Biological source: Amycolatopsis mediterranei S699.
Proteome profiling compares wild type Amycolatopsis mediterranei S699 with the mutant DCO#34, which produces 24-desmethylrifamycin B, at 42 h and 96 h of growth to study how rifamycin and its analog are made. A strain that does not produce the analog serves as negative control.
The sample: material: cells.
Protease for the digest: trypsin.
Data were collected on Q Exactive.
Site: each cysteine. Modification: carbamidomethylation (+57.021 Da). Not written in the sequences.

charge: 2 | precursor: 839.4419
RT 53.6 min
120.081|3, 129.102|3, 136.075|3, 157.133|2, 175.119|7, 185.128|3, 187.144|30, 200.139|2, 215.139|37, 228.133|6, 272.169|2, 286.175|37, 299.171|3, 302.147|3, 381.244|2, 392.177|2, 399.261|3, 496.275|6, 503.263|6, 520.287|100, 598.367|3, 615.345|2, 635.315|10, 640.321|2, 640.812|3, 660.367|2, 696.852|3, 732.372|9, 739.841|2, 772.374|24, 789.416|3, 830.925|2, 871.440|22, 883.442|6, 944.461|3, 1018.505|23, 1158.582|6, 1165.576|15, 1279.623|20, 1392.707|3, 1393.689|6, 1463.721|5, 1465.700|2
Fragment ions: [(175.12, "y1"), (520.29, "y4"), (635.32, "y5"), (772.37, "y6"), (871.44, "y7"), (1018.51, "y8"), (1165.58, "y9"), (1279.62, "y10"), (640.32, "y10++"), (1392.71, "y11"), (696.85, "y11++"), (1463.72, "y12"), (732.37, "y12++"), (215.14, "b2"), (286.18, "b3"), (399.26, "b4"), (660.37, "b6"), (1158.58, "b10"), (503.26, "y4-NH3"), (381.24, "b4-H2O"), (496.28, "b5-NH3"), (789.42, "b7-H2O"), (187.14, "a2"), (830.93, "precursor-NH3++"), (157.13, "int. LA-CO"), (185.13, "int. LA"), (200.14, "int. LN-CO"), (228.13, "int. LN"), (299.17, "int. ALN"), (120.08, "imm F")]
First choice: TLALNFFVHDPFTR
Estimated confidence: confident
Alternative assignments: none
PTMs: none | Monoisotopic mass: 1676.8675 Da | Precursor error: +1.1 ppm | Share of listed intensity explained: 91% | Observed mass: 1676.869 Da